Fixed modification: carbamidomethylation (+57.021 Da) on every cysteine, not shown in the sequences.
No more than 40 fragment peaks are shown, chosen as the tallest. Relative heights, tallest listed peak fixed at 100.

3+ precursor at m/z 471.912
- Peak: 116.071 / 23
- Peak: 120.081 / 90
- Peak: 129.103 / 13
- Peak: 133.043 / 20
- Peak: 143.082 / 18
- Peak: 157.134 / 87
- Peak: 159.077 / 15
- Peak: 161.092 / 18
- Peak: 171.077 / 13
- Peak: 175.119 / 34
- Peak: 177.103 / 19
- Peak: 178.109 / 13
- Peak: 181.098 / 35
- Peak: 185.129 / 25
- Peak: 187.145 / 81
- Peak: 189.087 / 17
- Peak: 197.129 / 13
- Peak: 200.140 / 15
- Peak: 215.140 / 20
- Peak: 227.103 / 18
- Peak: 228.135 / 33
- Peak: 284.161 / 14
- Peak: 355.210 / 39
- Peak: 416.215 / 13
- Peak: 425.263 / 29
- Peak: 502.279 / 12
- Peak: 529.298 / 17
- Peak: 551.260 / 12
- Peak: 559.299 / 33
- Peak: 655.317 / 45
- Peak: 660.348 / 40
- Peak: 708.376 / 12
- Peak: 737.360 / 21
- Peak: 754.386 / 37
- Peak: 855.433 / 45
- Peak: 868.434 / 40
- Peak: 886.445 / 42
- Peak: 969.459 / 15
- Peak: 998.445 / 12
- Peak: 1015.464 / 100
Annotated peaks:
- 175.119: y1 +R
- 425.263: y3 +HI
- 655.317: y5 +S[Formyl]D
- 754.386: y6 +V
- 855.433: y7 +T
- 1015.464: y8 +C
- 185.129: b2 +AL
- 737.360: y6-17
- 998.445: y8-17
- 157.134: a2
- 187.145: int LT-28
- 197.129: int LT-18
- 215.140: int LT
- 133.043: imm C(cam)
Candidate sequences:
- ALTICTVS[Formyl]DHIR, 80%

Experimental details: Source species: Enterobacter cloacae. Experimental condition: strain: ATCC 23355; material: cell lysate; extract: streptavidin enrichment of click-labelled proteins. Enzymatic digestion was performed using trypsin. MS used: Q Exactive Plus. Fragments with a clear isotope pattern were recalculated as singly charged ions.